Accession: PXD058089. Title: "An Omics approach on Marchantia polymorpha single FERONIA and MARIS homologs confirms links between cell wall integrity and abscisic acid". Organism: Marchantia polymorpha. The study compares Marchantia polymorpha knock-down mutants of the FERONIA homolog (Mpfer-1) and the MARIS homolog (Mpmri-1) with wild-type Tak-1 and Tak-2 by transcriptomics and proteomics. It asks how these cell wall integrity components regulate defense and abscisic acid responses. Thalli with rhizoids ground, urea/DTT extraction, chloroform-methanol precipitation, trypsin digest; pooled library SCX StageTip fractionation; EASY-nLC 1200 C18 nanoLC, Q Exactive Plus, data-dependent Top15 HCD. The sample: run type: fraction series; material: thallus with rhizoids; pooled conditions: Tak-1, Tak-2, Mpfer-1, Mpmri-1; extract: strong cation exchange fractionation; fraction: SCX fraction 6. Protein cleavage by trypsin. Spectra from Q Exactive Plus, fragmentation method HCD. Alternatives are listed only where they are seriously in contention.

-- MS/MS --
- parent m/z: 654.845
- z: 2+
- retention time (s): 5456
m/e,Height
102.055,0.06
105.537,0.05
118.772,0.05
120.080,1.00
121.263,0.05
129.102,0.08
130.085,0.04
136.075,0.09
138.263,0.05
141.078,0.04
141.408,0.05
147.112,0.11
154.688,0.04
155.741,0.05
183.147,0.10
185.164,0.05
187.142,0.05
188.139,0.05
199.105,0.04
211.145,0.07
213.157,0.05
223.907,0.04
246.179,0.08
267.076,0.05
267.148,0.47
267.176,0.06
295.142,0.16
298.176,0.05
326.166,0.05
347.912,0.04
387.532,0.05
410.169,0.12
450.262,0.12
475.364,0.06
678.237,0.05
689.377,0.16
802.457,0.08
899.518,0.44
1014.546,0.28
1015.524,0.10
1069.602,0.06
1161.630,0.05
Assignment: FFDPLSLAGDVK
Chance of being right: 99%
PTMs: none; Formula: C62H93N13O18; Protein: Chlorophyll a-b binding protein, chloroplastic (AXG93_3457s1140, A0A176VZD6); Position in protein: 210-221; Species: Marchantia polymorpha; Measured neutral mass: 1307.675 Da
Assigned peaks:
y1 +K 147.112
y2 +V 246.179
y7 689.377
y8 +L 802.457
y9 +P 899.518
y9 2+ 450.262
y10 +D 1014.546
b2 +FF 295.142
b3 +D 410.169
y1-H2O 129.102
y1-NH3 130.085
a2 267.148
int PL-CO 183.147
int PL 211.145
int PLS 298.176
Imm-F 120.080